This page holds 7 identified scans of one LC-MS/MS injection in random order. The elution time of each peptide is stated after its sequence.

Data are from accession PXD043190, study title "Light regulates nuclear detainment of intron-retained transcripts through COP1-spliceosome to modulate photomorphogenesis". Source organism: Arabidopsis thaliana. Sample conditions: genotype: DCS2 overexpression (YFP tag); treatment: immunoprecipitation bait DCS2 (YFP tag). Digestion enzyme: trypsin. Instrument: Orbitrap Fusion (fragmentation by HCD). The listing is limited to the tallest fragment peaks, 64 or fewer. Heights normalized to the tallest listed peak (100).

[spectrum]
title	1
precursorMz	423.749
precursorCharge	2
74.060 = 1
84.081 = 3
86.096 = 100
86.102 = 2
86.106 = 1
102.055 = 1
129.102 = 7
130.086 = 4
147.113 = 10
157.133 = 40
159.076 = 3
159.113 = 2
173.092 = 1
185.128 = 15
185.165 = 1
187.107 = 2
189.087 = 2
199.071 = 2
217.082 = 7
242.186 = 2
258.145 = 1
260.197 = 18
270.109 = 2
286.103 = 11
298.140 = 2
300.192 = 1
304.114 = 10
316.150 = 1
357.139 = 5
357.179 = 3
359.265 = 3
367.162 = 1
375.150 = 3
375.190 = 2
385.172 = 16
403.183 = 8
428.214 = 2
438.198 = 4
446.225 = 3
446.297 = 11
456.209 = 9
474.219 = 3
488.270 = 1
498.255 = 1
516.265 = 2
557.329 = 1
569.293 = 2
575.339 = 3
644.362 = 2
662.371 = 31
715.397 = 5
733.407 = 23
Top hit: LASESVIK, probability 0.99
Ion assignments: y1 at 147.113 | y2 at 260.197 | y3 at 359.265 | y4 at 446.297 | y5 at 575.339 | y6 at 662.371 | y7 at 733.407 | b2 at 185.128 | y1-H2O at 129.102 | y1-NH3 at 130.086 | y2-H2O at 242.186 | y5-H2O at 557.329 | y6-H2O at 644.362 | y7-H2O at 715.397 | b6-H2O at 569.293 | a2 at 157.133 | internal AS at 159.076 | internal SV-CO at 159.113 | internal SV at 187.107 | internal SE-CO at 189.087 | internal SE-H2O at 199.071 | internal SE at 217.082 | internal SES-H2O at 286.103 | internal ESV-H2O at 298.140 | internal SVI at 300.192 | internal SES at 304.114 | internal ESV at 316.150 | internal ASES at 375.150 | internal SESV at 403.183 | imm(K-NH3) at 84.081 | imm(L/I) at 86.096 | imm(E) at 102.055
Elution time: 28.6 minutes

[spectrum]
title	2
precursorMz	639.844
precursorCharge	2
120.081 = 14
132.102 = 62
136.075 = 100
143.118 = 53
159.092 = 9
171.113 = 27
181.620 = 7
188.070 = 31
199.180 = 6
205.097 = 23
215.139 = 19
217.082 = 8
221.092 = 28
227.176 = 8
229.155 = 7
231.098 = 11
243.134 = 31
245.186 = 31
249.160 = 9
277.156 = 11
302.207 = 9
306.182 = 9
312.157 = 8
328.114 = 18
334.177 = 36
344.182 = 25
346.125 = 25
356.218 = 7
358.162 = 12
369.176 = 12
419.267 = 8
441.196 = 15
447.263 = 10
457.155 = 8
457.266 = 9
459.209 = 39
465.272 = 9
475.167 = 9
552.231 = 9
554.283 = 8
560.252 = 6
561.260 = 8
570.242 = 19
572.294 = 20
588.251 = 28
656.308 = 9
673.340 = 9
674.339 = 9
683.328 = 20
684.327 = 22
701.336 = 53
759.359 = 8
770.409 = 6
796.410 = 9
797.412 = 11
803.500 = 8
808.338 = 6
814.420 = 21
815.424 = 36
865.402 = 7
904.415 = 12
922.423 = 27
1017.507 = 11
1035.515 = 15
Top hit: LEDTELIYGIL, probability 0.99
Ion assignments: y1 at 132.102 | y2 at 245.186 | y3 at 302.207 | y4 at 465.272 | b2 at 243.134 | b3 at 358.162 | b4 at 459.209 | b5 at 588.251 | b6 at 701.336 | b7 at 814.420 | y2-H2O at 227.176 | y4-H2O at 447.263 | b4-H2O at 441.196 | b5-H2O at 570.242 | b6-H2O at 683.328 | b7-H2O at 796.410 | a2 at 215.139 | a6 at 673.340 | internal GI-CO at 143.118 | internal GI at 171.113 | internal DT at 217.082 | internal YG at 221.092 | internal TE at 231.098 | internal IY-CO at 249.160 | internal IY at 277.156 | internal EDT-H2O at 328.114 | internal IYG at 334.177 | internal TEL at 344.182 | internal EDT at 346.125 | internal ELI at 356.218 | internal TELI at 457.266 | internal EDTE at 475.167 | imm(Y) at 136.075
Elution time: 114.1 minutes

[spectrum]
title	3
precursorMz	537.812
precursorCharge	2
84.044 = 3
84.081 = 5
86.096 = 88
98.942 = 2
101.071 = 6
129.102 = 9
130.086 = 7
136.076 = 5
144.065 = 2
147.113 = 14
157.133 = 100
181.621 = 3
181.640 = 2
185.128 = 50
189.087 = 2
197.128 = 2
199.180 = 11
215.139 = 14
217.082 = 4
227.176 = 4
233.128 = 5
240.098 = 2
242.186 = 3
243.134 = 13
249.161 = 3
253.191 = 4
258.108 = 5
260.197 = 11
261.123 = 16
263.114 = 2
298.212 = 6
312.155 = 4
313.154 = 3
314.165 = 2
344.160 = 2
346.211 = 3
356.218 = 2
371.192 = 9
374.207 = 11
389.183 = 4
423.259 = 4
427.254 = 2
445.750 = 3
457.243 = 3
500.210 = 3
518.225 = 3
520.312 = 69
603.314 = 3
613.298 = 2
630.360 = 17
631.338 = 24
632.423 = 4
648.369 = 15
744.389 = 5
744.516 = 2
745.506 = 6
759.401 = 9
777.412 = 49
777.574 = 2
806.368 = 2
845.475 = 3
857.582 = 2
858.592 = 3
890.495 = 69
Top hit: ALLEQPYIK, probability 0.99
Ion assignments: y1 at 147.113 | y2 at 260.197 | y3 at 423.259 | y4 at 520.312 | y5 at 648.369 | y6 at 777.412 | y7 at 890.495 | y7++ at 445.750 | b2 at 185.128 | b3 at 298.212 | b4 at 427.254 | y1-H2O at 129.102 | y1-NH3 at 130.086 | y2-H2O at 242.186 | y5-NH3 at 631.338 | y6-H2O at 759.401 | a2 at 157.133 | internal LL-CO at 199.180 | internal LE-CO at 215.139 | internal LL at 227.176 | internal PY-CO at 233.128 | internal EQ-H2O at 240.098 | internal LE at 243.134 | internal EQ at 258.108 | internal PY at 261.123 | internal LLE at 356.218 | internal LEQ at 371.192 | internal PYI at 374.207 | internal QPY at 389.183 | internal EQPY at 518.225 | imm(E-H2O) at 84.044 | imm(K-NH3) at 84.081 | imm(L/I) at 86.096 | imm(Q) at 101.071 | imm(Y) at 136.076
Elution time: 62.0 minutes

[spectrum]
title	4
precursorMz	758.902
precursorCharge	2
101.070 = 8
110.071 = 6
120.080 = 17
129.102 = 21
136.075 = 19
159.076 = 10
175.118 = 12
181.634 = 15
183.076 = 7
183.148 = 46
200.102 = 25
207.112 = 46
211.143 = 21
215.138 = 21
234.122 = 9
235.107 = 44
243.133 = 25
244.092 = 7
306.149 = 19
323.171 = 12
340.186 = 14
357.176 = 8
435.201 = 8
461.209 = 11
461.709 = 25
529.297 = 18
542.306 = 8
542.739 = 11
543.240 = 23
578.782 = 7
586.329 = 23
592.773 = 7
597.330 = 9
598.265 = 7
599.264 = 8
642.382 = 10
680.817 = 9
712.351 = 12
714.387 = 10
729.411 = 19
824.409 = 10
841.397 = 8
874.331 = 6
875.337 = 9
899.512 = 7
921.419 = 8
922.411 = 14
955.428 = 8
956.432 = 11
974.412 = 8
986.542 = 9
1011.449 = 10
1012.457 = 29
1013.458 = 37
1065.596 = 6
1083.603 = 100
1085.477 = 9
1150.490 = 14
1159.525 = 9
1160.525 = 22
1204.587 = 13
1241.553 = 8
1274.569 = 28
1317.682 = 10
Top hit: SFAQPSGISLGPDLK, probability 0.99
Ion assignments: y5 at 529.297 | y6 at 642.382 | y7 at 729.411 | y9 at 899.512 | y10 at 986.542 | y11 at 1083.603 | y11++ at 542.306 | b2 at 235.107 | y1-H2O at 129.102 | y11-H2O at 1065.596 | y12-H2O++ at 597.330 | a2 at 207.112 | imm(Q) at 101.070 | imm(F) at 120.080
Elution time: 84.5 minutes

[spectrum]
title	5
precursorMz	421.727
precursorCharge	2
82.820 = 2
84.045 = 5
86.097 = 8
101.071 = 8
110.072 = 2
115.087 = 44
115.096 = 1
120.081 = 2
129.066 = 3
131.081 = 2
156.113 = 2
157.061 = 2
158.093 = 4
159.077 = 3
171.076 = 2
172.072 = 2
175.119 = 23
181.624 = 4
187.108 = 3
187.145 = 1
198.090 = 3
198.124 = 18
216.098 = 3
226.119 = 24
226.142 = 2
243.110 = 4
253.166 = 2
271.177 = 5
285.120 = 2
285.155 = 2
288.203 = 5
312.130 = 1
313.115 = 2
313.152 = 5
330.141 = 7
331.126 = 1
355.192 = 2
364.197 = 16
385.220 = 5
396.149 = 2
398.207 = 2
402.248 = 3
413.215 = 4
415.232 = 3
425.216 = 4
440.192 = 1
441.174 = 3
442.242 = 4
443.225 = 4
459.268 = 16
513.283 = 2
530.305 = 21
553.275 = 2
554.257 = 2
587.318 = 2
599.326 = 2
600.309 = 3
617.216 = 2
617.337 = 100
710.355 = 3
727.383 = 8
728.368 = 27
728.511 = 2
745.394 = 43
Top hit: PQSAGNIR, probability 0.99
Ion assignments: y1 at 175.119 | y2 at 288.203 | y3 at 402.248 | y4 at 459.268 | y5 at 530.305 | y6 at 617.337 | y7 at 745.394 | b2 at 226.119 | b3 at 313.152 | y1-NH3 at 158.093 | y2-NH3 at 271.177 | y3-NH3 at 385.220 | y4-NH3 at 442.242 | y5-NH3 at 513.283 | y6-H2O at 599.326 | y6-NH3 at 600.309 | y7-H2O at 727.383 | y7-NH3 at 728.368 | y7-H2O++ at 364.197 | a2 at 198.124 | a3 at 285.155 | prec-NH3++ at 413.215 | internal AG at 129.066 | internal SA-CO at 131.081 | internal SA at 159.077 | internal GN at 172.072 | internal QS-H2O at 198.090 | internal QS at 216.098 | internal AGN at 243.110 | internal SAGN at 330.141 | imm(Q-NH3) at 84.045 | imm(L/I) at 86.097 | imm(Q) at 101.071
Elution time: 26.4 minutes

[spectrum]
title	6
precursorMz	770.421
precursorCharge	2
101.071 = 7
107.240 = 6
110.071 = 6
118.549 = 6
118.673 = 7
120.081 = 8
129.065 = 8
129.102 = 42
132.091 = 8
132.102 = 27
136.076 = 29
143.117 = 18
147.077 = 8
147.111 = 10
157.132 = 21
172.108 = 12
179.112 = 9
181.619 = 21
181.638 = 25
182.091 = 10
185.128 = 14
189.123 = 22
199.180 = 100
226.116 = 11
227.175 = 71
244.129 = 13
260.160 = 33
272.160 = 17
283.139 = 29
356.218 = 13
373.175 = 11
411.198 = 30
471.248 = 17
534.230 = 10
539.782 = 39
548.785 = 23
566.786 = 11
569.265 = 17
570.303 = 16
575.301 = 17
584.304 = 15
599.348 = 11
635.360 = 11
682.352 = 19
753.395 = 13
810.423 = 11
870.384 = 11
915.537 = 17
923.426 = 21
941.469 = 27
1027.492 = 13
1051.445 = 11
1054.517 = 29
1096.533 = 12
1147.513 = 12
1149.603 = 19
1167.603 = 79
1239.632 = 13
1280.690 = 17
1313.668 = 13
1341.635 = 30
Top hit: LLEDKPGQQSAIAGL, probability 0.99
Ion assignments: y1 at 132.102 | y2 at 189.123 | y3 at 260.160 | y13 at 1313.668 | b2 at 227.175 | b3 at 356.218 | b4 at 471.248 | b10++ at 548.785 | b11 at 1167.603 | b11++ at 584.304 | b12 at 1280.690 | b10-H2O++ at 539.782 | b11-H2O++ at 575.301 | a2 at 199.180 | internal AG at 129.065 | internal AI-CO at 157.132 | internal AI at 185.128 | internal DK at 244.129 | internal SAI at 272.160 | internal PGQ at 283.139 | internal EDK at 373.175 | internal PGQQ at 411.198 | internal PGQQSA at 569.265 | imm(Q) at 101.071
Elution time: 72.3 minutes

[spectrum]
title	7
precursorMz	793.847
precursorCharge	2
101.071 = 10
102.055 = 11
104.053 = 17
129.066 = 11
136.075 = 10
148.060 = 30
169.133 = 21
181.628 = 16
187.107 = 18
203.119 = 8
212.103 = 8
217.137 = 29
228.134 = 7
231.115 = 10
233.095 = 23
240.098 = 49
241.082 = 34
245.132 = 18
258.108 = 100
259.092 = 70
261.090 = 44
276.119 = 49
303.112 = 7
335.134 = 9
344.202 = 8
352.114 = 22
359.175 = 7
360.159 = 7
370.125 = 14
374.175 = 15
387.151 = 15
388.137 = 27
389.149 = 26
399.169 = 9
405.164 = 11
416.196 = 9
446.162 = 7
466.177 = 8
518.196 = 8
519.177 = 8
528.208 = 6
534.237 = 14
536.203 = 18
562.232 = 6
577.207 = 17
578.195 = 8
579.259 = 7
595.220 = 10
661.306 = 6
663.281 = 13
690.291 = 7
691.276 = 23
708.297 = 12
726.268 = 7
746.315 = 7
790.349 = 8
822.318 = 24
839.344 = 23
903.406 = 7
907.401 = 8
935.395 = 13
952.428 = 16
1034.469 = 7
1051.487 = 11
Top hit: LMEYGNMLVMEQE, probability 0.99
Ion assignments: y1 at 148.060 | y2 at 276.119 | y3 at 405.164 | y4 at 536.203 | b2 at 245.132 | b3 at 374.175 | b6 at 708.297 | b7 at 839.344 | b8 at 952.428 | b9 at 1051.487 | y2-H2O at 258.108 | y2-NH3 at 259.092 | y3-H2O at 387.151 | y3-NH3 at 388.137 | y4-H2O at 518.196 | y4-NH3 at 519.177 | b6-H2O at 690.291 | b6-NH3 at 691.276 | b7-NH3 at 822.318 | b8-NH3 at 935.395 | b9-NH3 at 1034.469 | a2 at 217.137 | internal VM-CO at 203.119 | internal VM at 231.115 | internal ME-CO at 233.095 | internal ME at 261.090 | internal GNM at 303.112 | internal YGN at 335.134 | internal MLV at 344.202 | internal NML at 359.175 | internal VME at 360.159 | internal MEQ at 389.149 | internal GNML at 416.196 | internal YGNM at 466.177 | imm(Q) at 101.071 | imm(E) at 102.055 | imm(M) at 104.053 | imm(Y) at 136.075
Elution time: 100.5 minutes